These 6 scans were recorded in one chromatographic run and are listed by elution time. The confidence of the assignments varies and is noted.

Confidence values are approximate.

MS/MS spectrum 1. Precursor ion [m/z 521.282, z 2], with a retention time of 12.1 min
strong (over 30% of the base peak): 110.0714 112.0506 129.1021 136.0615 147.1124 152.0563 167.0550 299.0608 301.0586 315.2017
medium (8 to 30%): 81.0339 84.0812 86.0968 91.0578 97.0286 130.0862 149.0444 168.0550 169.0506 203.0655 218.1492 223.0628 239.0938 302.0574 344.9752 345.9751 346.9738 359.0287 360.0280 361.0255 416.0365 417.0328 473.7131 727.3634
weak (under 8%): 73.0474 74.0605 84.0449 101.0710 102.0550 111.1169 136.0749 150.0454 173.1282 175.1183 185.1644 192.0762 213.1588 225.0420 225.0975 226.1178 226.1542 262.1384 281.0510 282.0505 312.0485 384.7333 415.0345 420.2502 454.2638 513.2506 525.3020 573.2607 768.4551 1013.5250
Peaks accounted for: 147.1124 is y1, 218.1492 is y2, 315.2017 is y3, 768.4551 is y7, 384.7333 is y7^2, 420.2502 is y8^2, 203.0655 is b2, 727.3634 is b7, 129.1021 is y1-H2O, 130.0862 is y1-NH3, 525.3020 is y5-H2O, 84.0812 is imm(K-NH3), 86.0968 is imm(L/I)
Putative peptide: SDAPKIDPAK
Estimated confidence: high, 98%
Modified residues: none; Calculated mass: 1040.5502 Da; Organism: Caulobacter vibrioides

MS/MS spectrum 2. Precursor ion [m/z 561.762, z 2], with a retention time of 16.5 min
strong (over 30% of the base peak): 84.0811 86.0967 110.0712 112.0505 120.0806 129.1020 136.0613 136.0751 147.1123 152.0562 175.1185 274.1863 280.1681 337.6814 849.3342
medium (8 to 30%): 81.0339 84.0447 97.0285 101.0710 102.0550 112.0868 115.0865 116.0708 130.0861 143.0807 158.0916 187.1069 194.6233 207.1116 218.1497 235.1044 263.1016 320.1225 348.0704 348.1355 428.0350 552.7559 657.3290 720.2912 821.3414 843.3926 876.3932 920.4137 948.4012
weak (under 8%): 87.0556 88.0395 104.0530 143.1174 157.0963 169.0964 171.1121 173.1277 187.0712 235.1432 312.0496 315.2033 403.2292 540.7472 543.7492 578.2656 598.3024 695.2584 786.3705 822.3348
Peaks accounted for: 175.1185 is y1, 274.1863 is y2, 403.2292 is y3, 280.1681 is y4^2, 337.6814 is y5^2, 263.1016 is b2, 320.1225 is b3, 720.2912 is b6, 849.3342 is b7, 948.4012 is b8, 158.0916 is y1-NH3, 657.3290 is y5-NH3, 786.3705 is y6-NH3, 843.3926 is y7-NH3, 88.0395 is a1, 235.1044 is a2, 821.3414 is a7, 920.4137 is a8, 552.7559 is precursor-H2O^2, 84.0447 is imm(E-H2O), 102.0550 is imm(E), 112.0868 is imm(R-NH3), 120.0806 is imm(F)
Putative peptide: (fo)-SFGEDREVR
Estimated confidence: fairly high, 85%
Modified residues: formylation on the N-terminus; Calculated mass: 1121.5102 Da; Organism: Caulobacter vibrioides

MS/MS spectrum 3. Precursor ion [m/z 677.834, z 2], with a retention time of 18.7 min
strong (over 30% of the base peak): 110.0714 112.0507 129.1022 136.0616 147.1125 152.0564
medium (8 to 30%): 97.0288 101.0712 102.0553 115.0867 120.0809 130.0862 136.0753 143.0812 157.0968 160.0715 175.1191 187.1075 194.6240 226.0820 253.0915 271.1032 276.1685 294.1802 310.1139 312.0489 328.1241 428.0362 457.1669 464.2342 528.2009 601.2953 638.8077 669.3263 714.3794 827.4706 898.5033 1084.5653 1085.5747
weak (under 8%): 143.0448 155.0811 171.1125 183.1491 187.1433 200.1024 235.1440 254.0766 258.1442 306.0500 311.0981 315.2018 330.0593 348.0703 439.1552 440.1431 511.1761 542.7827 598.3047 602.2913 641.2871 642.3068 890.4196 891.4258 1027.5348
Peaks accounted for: 147.1125 is y1, 464.2342 is y4, 601.2953 is y5, 714.3794 is y6, 827.4706 is y7, 898.5033 is y8, 1027.5348 is y9, 1084.5653 is y10, 542.7827 is y10^2, 143.0448 is b1, 271.1032 is b2, 328.1241 is b3, 457.1669 is b4, 528.2009 is b5, 641.2871 is b6, 891.4258 is b8, 129.1022 is y1-H2O, 130.0862 is y1-NH3, 258.1442 is y2-H2O, 598.3047 is y11-NH3^2, 253.0915 is b2-H2O, 254.0766 is b2-NH3, 310.1139 is b3-H2O, 311.0981 is b3-NH3, 439.1552 is b4-H2O, 440.1431 is b4-NH3, 511.1761 is b5-NH3, 669.3263 is precursor-NH3^2, 101.0712 is imm(Q), 102.0553 is imm(E), 110.0714 is imm(H), 1085.5747 is y10 M+1
Putative peptide: (fo)-NQGEAILHSTEK
Estimated confidence: low, 50%

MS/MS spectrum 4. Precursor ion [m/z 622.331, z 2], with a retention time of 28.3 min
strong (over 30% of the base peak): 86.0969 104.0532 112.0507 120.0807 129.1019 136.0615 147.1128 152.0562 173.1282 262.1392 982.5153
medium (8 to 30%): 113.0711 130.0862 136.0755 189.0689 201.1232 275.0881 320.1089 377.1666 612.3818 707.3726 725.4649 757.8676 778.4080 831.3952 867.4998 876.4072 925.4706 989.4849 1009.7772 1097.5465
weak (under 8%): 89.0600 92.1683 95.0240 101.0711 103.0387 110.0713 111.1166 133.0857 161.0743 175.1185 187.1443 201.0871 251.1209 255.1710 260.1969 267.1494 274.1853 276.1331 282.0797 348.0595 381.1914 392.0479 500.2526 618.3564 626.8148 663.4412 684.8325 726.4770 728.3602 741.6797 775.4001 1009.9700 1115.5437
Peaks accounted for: 147.1128 is y1, 262.1392 is y2, 377.1666 is y3, 381.1914 is y6^2, 876.4072 is y7, 989.4849 is y8, 255.1710 is b2, 867.4998 is b7, 982.5153 is b8, 1097.5465 is b9, 129.1019 is y1-H2O, 130.0862 is y1-NH3, 86.0969 is imm(L/I)
Putative peptide: (fo)-LILDRLDDDK
Estimated confidence: fairly high, 85%
Modified residues: formylation on the N-terminus; Calculated mass: 1242.6456 Da; Organism: Caulobacter vibrioides

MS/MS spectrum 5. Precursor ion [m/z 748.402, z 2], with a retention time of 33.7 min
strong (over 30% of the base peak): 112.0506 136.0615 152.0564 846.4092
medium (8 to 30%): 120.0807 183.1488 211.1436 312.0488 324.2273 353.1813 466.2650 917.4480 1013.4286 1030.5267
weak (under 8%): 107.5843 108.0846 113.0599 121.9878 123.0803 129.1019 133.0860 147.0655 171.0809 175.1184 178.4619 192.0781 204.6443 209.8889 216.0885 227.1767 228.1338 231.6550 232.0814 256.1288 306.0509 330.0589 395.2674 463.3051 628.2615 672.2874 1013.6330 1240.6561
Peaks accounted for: 175.1184 is y1, 846.4092 is y8, 917.4480 is y9, 1030.5267 is y10, 1240.6561 is y12, 256.1288 is b3, 353.1813 is b4, 466.2650 is b5, 228.1338 is a3, 324.2273 is internal-LPL, 395.2674 is internal-PLLA
Putative peptide: (fo)-GGLPLLAPMSEVAGR
Estimated confidence: low, 40%

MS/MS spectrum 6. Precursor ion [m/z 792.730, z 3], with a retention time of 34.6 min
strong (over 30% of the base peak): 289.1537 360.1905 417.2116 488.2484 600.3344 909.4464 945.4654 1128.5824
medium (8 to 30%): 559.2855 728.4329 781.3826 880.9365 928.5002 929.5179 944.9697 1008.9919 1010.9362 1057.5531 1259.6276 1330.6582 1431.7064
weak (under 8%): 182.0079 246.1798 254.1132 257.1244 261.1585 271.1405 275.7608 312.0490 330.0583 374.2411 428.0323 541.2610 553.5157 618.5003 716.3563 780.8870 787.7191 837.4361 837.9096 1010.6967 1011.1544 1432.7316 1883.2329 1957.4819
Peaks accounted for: 246.1798 is y2, 374.2411 is y4, 600.3344 is y6, 728.4329 is y7, 928.5002 is y9, 1057.5531 is y10, 1128.5824 is y11, 1259.6276 is y12, 1330.6582 is y13, 1431.7064 is y14, 716.3563 is y14^2, 780.8870 is y15^2, 880.9365 is y17^2, 909.4464 is y18^2, 944.9697 is y19^2, 1008.9919 is y21^2, 289.1537 is b2, 360.1905 is b3, 417.2116 is b4, 488.2484 is b5, 559.2855 is b6, 945.4654 is b10, 271.1405 is b2-H2O, 261.1585 is a2, 257.1244 is internal-GAAG, 781.3826 is y15^2 M+1
Putative peptide: (fo)-LFAGAAGSLETAMAEAEKPEGAVK
Estimated confidence: fairly high, 90%
Modified residues: formylation on the N-terminus; Calculated mass: 2375.1679 Da; Organism: Caulobacter vibrioides

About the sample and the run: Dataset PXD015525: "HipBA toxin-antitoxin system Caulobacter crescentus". Origin (species): Caulobacter vibrioides NA1000. Experimental condition: strain: NA1000; material: cells; genotype: wild type; time: exponential phase; medium: PYE; extract: SCX fraction, IMAC phosphopeptide enrichment. Digestion was done with trypsin. Acquisition: HCD on Q Exactive.